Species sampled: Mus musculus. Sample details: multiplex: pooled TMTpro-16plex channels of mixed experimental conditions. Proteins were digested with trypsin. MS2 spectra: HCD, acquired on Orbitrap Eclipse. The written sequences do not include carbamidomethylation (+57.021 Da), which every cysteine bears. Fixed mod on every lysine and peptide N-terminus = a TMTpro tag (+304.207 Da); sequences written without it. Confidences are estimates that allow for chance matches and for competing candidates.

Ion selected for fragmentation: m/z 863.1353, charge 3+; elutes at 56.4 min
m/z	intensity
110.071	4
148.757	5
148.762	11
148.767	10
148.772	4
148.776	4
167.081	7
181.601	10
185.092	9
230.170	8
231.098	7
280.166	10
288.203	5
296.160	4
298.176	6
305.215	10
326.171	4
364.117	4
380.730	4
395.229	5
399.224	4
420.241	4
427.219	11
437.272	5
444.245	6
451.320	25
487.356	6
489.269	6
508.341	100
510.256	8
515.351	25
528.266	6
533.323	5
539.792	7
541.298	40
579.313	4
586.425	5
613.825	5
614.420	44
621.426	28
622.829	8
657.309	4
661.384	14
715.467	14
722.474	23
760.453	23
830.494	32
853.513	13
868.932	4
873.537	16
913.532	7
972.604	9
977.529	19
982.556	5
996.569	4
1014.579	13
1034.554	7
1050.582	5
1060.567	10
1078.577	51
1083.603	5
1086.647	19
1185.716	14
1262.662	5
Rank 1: PLVTDM[Oxidation]TPSLETEMTLGK
Match confidence: high, 99%
Lower-ranked matches: none in contention
Modified residues: oxidation on M6 | Monoisotopic mass: 2586.3782 Da | Precursor error: +2.3 ppm | Share of listed intensity explained: 64% | Bond coverage: 14 of 17 | From protein: Microtubule-associated protein 4 (Map4, P27546) | Taxon: Mus musculus | Residues whose order the peaks leave open: P1-L2, P8-S9, L10-E11
Annotation: y1 (451.320), y2 (508.341), y3 (621.426), y4 (722.474), y5 (853.513), y6 (982.556), y7 (1083.603), b2 (515.351), b3 (614.420), b4 (715.467), b5 (830.494), b6 (977.529), b7 (1078.577), b9 (1262.662), b6-CH4SO (913.532), b7-CH4SO (1014.579), b7-H2O (1060.567), a2 (487.356), a3 (586.425), a7 (1050.582), int(PS-H2O) (167.081), int(PS) (185.092), int(ET) (231.098), int(PSL-H2O) (280.166), int(PSL) (298.176), int(TDM[Oxidation]) (364.117), int(TPSL) (399.224), int(PSLE) (427.219), int(PSLET) (528.266), int(PSLETE) (657.309), intact tag (305.215)